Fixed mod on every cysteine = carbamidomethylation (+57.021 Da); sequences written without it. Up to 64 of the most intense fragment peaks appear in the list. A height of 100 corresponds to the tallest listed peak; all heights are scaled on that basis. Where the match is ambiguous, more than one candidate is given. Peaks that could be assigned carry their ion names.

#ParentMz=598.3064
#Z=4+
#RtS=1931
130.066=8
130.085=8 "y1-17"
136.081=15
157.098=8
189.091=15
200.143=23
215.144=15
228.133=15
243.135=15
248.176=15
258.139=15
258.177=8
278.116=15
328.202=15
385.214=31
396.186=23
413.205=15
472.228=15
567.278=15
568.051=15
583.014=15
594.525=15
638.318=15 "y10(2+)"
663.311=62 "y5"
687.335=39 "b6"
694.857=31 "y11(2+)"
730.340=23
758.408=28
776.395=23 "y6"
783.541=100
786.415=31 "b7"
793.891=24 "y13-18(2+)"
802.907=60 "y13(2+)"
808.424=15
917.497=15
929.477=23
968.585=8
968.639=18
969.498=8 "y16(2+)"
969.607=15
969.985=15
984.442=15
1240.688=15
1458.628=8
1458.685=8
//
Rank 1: TTLHYAVSELERDVLEMQQK - good
Chemical formula: C103H168N28O35S
Precursor error: +0.7 ppm
Bonds covered: 7 of 19
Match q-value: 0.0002
Residues the ladder does not order: T1-H4, Y5-A6, S8-E9, E11-V14, E16-K20

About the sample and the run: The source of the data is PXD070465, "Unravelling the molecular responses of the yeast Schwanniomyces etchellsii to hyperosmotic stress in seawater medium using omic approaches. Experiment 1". Recorded for this sample: organism: Schwanniomyces etchellsii; strain: CECT 11406; material: yeast cells. Digestion was done with trypsin. Instrument: TripleTOF 6600+.